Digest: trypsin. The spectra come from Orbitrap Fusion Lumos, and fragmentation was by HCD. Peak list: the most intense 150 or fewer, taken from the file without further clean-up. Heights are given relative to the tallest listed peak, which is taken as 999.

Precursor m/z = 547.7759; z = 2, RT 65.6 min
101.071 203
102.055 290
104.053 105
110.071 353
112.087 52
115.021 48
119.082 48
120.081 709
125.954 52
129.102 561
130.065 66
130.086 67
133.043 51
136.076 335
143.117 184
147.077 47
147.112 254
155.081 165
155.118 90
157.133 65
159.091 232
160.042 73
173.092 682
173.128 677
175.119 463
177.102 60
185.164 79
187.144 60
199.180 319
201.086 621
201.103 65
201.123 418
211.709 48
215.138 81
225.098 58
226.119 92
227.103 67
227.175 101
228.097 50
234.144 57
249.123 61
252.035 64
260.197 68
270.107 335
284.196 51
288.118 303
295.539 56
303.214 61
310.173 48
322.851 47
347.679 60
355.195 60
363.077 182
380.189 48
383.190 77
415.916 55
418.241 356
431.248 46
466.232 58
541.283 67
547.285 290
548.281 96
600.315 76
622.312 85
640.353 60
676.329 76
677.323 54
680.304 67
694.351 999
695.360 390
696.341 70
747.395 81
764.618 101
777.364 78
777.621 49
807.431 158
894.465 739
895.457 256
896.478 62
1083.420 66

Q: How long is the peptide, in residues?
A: Peptide length = 10 residues.

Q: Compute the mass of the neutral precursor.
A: 1093.537 Da, found by subtracting 1.00728 from the m/z and multiplying the difference by 2.

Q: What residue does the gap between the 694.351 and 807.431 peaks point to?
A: Spacing 113.080 -> leucine or isoleucine (L/I), residue mass 113.084.

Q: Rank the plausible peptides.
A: AESIFEATAR
How sure: confident
Runners-up: none found

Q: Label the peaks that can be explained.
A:
| m/z | ion |
|---|---|
| 102.055 | imm(E) |
| 112.087 | imm(R-NH3) |
| 120.081 | imm(F) |
| 173.092 | a(2) |
| 173.128 | SI-CO internal |
| 175.119 | y(1) |
| 201.086 | b(2) |
| 201.123 | SI internal |
| 270.107 | b(3)-H2O |
| 288.118 | b(3) |
| 347.679 | y(6)++ |
| 383.190 | b(4)-H2O |
| 418.241 | y(4) |
| 694.351 | y(6) |
| 695.360 | y(6) M+1 |
| 807.431 | y(7) |
| 894.465 | y(8) |

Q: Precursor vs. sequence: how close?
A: Calculation gives m/z 547.7775, hence an error of -2.9 ppm.

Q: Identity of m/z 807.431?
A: Assignment for m/z 807.431: y(7), i.e. the last 7 residues (IFEATAR), charge 1+.

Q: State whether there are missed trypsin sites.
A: No missed cleavages.